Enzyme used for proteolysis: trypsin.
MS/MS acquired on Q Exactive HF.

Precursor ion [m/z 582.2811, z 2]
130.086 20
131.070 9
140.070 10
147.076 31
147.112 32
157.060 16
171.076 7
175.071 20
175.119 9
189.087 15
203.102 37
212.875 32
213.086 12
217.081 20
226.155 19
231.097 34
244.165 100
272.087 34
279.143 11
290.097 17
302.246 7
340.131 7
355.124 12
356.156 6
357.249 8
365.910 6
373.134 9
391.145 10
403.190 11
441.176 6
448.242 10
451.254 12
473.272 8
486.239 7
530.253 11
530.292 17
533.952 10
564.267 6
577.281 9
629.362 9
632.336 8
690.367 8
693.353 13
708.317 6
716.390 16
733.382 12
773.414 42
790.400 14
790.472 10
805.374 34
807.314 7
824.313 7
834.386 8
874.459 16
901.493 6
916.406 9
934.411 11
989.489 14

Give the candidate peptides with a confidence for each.
  SSDTGSSNALPK | very high

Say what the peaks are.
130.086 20 y1-17
131.070 9 unassigned
140.070 10 unassigned
147.076 31 a2
147.112 32 y1
157.060 16 b2-18
171.076 7 unassigned
175.071 20 b2
175.119 9 unassigned
189.087 15 internal DT-28
203.102 37 unassigned
212.875 32 unassigned
213.086 12 unassigned
217.081 20 internal DT
226.155 19 y2-18
231.097 34 unassigned
244.165 100 y2
272.087 34 b3-18
279.143 11 unassigned
290.097 17 b3
302.246 7 unassigned
340.131 7 unassigned
355.124 12 unassigned
356.156 6 unassigned
357.249 8 y3
365.910 6 unassigned
373.134 9 b4-18
391.145 10 b4
403.190 11 unassigned
441.176 6 unassigned
448.242 10 unassigned
451.254 12 unassigned
473.272 8 unassigned
486.239 7 y10-18^2+
530.253 11 y11-17^2+
530.292 17 unassigned
533.952 10 unassigned
564.267 6 unassigned
577.281 9 unassigned
629.362 9 y6
632.336 8 unassigned
690.367 8 unassigned
693.353 13 unassigned
708.317 6 unassigned
716.390 16 y7
733.382 12 unassigned
773.414 42 y8
790.400 14 unassigned
790.472 10 unassigned
805.374 34 unassigned
807.314 7 b9
824.313 7 unassigned
834.386 8 unassigned
874.459 16 y9
901.493 6 unassigned
916.406 9 unassigned
934.411 11 unassigned
989.489 14 y10
Further peaks fit a co-eluting peptide: TEEPMETEAK, 2+, precursor 582.76. Ions: b2 231.097, y4 448.242, y5 577.281, y6 708.317, y7 805.374, y8 934.411